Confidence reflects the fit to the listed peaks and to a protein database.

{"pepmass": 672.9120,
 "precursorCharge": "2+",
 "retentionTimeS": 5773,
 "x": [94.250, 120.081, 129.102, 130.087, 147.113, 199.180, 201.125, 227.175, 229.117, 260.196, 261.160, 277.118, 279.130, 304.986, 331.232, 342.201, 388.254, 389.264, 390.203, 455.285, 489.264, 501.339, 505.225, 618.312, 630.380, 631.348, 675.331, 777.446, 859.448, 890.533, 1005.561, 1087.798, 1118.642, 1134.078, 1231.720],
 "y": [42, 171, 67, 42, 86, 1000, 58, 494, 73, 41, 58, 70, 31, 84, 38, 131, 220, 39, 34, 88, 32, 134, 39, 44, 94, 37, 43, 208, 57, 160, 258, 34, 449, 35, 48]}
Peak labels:
- 147.113: y1
- 260.196: y2
- 331.232: y3
- 388.254: y4
- 501.339: y5
- 630.380: y6
- 777.446: y7
- 890.533: y8
- 1005.561: y9
- 1118.642: y10
- 1231.720: y11
- 227.175: b2
- 455.285: b4
- 129.102: y1-H2O
- 130.087: y1-NH3
- 199.180: a2
- 201.125: int. LD-CO
- 229.117: int. LD
- 261.160: int. LF
- 277.118: int. FE
- 342.201: int. ILD
- 390.203: int. LFE
- 505.225: int. DLFE
- 120.081: Imm-F
Candidate: LILDLFEIGALK - 0.99
Molecular formula: C65H109N13O17 | Bond coverage: 11 of 11 | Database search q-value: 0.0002 | Residues the ladder does not order: none

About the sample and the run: Protein digestion was performed with trypsin. Fragmentation was carried out by HCD, with Q Exactive HF-X as the instrument.